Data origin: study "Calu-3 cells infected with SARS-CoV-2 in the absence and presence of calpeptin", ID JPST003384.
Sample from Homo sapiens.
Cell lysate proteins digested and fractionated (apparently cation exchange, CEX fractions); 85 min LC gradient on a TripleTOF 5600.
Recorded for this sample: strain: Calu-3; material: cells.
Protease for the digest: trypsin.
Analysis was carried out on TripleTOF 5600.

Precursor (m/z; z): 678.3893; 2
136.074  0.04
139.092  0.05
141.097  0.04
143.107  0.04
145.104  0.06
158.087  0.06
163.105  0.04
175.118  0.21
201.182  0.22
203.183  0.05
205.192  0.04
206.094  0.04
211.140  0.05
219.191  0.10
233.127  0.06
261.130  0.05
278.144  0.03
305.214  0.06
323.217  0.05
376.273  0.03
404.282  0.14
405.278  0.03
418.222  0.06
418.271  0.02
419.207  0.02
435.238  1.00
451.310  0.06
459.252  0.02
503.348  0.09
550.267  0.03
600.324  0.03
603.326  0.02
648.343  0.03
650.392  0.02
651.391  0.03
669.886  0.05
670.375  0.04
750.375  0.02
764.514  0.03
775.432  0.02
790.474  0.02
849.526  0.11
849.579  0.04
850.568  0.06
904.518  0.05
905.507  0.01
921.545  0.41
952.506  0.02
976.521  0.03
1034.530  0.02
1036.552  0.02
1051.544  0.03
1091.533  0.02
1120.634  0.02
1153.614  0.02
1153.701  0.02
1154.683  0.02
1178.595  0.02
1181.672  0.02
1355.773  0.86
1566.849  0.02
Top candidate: [iTRAQ8plex]-VVFRDPYR
P(correct): 90%
Modifications: an iTRAQ 8-plex tag on the N-terminus
Elemental formula: C56[13C]7H98N17[15N]O15
Calculated mass: 1354.7664 Da
Intensity explained: 62%
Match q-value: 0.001
Source protein: Large ribosomal subunit protein uL2 (RPL8, P62917)
Species: Homo sapiens
Observed mass: 1354.764 Da
Marked peaks: 175.118 is y1; 435.238 is y3; 550.267 is y4; 952.506 is y7; 404.282 is b1; 503.348 is b2; 921.545 is b5; 1181.672 is b7; 418.222 is y6-H2O(2+); 904.518 is b5-NH3; 669.886 is parent-NH3(2+); 1355.773 is parent; 419.207 is int FRD; 136.074 is Y immonium; 305.214 is whole tag